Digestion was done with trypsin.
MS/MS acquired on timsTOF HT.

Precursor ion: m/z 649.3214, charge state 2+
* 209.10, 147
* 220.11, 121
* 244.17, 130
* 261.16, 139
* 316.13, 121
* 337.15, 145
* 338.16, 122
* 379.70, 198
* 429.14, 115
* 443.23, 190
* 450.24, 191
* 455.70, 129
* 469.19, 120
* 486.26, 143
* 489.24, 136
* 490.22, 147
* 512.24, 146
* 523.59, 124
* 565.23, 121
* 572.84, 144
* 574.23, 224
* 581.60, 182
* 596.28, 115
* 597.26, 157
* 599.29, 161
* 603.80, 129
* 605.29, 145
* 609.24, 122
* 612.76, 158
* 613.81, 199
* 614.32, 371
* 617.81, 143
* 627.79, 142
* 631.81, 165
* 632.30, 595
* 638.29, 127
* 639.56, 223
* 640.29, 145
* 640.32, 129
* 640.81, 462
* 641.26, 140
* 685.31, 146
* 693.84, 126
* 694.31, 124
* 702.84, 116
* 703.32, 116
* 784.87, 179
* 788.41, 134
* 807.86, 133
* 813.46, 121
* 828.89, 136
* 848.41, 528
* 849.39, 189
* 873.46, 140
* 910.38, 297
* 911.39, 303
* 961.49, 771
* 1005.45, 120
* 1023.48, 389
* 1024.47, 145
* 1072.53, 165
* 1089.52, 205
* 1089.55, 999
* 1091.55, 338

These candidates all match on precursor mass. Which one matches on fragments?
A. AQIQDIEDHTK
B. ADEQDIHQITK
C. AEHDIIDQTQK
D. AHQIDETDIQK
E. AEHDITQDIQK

It's D: AHQIDETDIQK.

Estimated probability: 99%
Labelled peaks:
848.41  y7
961.49  y8
1089.55  y9
613.81  y10^2
450.24  b4
694.31  b6
910.38  b8
455.70  b8^2
1023.48  b9
512.24  b9^2
486.26  y4-NH3
1072.53  y9-NH3
605.29  y10-NH3^2
1005.45  b9-H2O
640.32  p-H2O^2
640.81  p-NH3^2